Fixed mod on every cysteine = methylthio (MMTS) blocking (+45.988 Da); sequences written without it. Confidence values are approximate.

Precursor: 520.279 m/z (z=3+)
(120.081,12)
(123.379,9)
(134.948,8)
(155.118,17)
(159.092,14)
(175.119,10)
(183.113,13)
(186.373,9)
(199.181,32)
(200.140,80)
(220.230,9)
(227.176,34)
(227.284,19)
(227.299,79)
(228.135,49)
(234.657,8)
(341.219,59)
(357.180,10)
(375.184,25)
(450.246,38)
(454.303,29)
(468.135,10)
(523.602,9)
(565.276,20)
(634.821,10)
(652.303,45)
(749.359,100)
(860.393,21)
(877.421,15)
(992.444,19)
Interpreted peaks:
mz,ion
175.119,y1 +R
450.246,y3 +FQ
565.276,y4 +D
652.303,y5 +S
749.359,y6 +P
375.184,y6²⁺
877.421,y7 +Q
992.444,y8 +D
228.135,b2 +NI
341.219,b3 +L
454.303,b4 +L
860.393,y7-NH3
200.140,a2
199.181,internal IL-CO
227.176,internal IL
357.180,internal IDQ
120.081,Imm-F
Suggested sequence: NILLIDQPSDFQR - 99%
Calculated monoisotopic mass: 1557.8151 Da; Matched intensity: 74%; Cleavages seen: 10 of 12; Precursor neutral mass: 1557.815 Da; Stretches of unproven order: N1-I2, F11-Q12

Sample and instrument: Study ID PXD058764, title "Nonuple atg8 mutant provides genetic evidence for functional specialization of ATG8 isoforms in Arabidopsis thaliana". The sample material stems from Arabidopsis thaliana. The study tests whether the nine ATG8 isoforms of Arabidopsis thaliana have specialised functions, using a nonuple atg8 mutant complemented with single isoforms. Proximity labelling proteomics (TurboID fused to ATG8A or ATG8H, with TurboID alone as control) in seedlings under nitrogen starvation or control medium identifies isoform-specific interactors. Sample conditions: strain: Col-0; material: seedlings, 7-day-old; extract: streptavidin pull-down of biotinylated proteins, on-bead trypsin digest. The protein sample was treated with trypsin for digestion. MS instrument: Orbitrap Exploris 480 | fragmentation: HCD.